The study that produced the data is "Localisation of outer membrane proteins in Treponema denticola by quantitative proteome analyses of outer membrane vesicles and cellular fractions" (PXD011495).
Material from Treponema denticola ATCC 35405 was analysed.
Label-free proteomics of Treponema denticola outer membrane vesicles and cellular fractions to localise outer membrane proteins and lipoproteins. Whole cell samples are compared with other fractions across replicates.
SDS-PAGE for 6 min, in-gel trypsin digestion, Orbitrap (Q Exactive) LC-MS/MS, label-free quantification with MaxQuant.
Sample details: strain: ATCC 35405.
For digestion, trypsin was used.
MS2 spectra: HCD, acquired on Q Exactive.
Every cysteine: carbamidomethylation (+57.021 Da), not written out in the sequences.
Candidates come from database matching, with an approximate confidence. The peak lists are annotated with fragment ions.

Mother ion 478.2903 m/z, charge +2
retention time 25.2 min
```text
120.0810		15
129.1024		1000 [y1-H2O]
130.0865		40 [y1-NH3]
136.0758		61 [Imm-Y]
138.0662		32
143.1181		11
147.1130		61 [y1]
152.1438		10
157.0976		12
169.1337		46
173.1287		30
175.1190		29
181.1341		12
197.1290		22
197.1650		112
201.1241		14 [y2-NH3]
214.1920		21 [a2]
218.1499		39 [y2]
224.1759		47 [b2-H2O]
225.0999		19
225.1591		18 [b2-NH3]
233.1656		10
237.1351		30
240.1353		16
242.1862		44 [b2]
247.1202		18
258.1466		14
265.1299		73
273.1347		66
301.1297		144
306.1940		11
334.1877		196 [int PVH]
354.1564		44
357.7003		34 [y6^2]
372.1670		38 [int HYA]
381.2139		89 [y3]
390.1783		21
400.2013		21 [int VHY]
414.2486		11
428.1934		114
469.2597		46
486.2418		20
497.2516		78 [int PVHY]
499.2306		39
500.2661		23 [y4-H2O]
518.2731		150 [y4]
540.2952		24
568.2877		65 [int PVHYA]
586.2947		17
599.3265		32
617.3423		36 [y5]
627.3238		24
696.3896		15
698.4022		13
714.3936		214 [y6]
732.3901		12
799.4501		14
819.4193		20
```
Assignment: KIPVHYAK
Est. probability: 99%
Molecular formula: C46H74N12O10
Backbone bonds with an ion: 6 of 7
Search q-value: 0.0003
From protein: Protein translocase subunit SecY (secY, Q73PL2)
Position in protein: 237-244
Protein's organism: Treponema denticola